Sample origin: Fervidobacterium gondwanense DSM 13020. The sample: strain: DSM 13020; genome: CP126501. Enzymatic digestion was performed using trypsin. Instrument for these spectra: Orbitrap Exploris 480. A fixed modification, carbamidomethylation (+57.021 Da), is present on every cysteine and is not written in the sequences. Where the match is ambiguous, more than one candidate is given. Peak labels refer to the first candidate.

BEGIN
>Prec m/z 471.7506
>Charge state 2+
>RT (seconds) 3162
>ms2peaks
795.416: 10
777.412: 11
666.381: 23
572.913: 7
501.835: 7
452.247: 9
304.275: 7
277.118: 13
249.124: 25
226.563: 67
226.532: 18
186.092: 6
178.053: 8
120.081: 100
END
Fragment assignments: y4+ = 452.247, y6+ +TL = 666.381, y7+ +E = 795.416, b2+ +FE = 277.118, y7-H2O+ = 777.412, a2+ = 249.124, Imm-F = 120.081
Possible sequences: {"FETLTGFK": "80%"}